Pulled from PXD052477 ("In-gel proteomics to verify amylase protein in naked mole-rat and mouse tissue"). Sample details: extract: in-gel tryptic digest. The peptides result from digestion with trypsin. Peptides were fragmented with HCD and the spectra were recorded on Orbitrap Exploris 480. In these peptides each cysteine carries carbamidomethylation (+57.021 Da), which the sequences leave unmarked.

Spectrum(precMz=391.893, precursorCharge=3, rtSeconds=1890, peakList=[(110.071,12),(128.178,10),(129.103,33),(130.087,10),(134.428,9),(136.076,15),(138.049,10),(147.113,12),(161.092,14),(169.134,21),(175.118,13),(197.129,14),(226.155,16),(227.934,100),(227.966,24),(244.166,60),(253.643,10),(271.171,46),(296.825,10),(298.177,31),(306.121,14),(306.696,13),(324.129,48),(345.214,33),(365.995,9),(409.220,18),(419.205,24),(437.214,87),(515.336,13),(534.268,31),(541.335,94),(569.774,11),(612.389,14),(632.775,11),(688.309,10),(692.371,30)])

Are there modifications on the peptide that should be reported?
Yes, deamidation on Q1.

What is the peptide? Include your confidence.
Q(deam)HGIPVPVTPK - 0.99

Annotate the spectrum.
{"110.071": "Imm-H", "129.103": "y1-H2O", "130.087": "y1-NH3", "147.113": "y1", "169.134": "int. PV-CO", "197.129": "int. PV", "226.155": "y2-H2O", "244.166": "y2", "271.171": "y5++", "298.177": "int. PVT", "306.121": "b3-H2O", "324.129": "b3", "345.214": "y3", "409.220": "a4", "419.205": "b4-H2O", "437.214": "b4", "534.268": "b5", "541.335": "y5"}

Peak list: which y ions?
y1, y2, y3 and y5.

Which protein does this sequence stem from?
Argininosuccinate synthase (GW7_16540, G5AMV5, Heterocephalus glaber), residues 216 to 226 (shared; other genes: 1).

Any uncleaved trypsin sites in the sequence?
Zero.

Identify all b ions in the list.
b3, b4 and b5.